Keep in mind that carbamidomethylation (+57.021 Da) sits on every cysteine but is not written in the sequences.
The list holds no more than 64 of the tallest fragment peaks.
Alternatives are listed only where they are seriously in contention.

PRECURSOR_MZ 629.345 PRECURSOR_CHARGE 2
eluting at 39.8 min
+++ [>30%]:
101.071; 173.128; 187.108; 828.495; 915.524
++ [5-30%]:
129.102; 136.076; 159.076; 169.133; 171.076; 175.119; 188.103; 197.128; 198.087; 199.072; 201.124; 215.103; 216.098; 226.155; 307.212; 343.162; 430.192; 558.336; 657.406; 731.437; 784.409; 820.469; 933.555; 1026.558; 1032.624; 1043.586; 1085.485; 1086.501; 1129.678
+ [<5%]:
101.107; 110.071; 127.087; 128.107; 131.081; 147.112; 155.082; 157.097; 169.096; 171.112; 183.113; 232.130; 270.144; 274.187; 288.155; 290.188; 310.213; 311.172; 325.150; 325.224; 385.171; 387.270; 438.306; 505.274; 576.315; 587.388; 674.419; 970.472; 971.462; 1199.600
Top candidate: DVQSPGSTVLVR
Certainty: almost certain
Mods: none | Elemental formula: C53H92N16O19 | Matched intensity: 67% | Observed mass: 1256.675 Da | Stretches of unproven order: D1-V2, T8-V9
Peak assignments: 175.119 is y(1) | 274.187 is y(2) | 387.270 is y(3) | 587.388 is y(5) | 674.419 is y(6) | 731.437 is y(7) | 828.495 is y(8) | 915.524 is y(9) | 1043.586 is y(10) | 215.103 is b(2) | 343.162 is b(3) | 430.192 is b(4) | 1026.558 is y(10)-NH3 | 325.150 is b(3)-H2O | 187.108 is a(2) | 127.087 is int PG-CO | 155.082 is int PG | 173.128 is int TV-CO | 183.113 is int TV-H2O | 188.103 is int QS-CO | 198.087 is int QS-H2O | 201.124 is int TV | 216.098 is int QS | 270.144 is int STV-H2O | 288.155 is int STV | 101.071 is imm Q
Likely co-fragmented peptide: KPVLYVGGGVIR (2+, m/z 629.39): 226.155 is b(2) | 325.224 is b(3) | 438.306 is b(4) | 558.336 is y(6) | 657.406 is y(7) | 820.469 is y(8) | 933.555 is y(9) | 1032.624 is y(10) | 1129.678 is y(11)

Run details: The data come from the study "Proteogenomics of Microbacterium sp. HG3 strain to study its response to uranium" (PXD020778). Organism(s): Microbacterium sp. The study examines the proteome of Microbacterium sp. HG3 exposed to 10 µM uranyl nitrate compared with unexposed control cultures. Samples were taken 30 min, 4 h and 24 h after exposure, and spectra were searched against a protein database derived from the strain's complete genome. Enzymatic digestion was performed using trypsin. Data acquired on Q Exactive HF.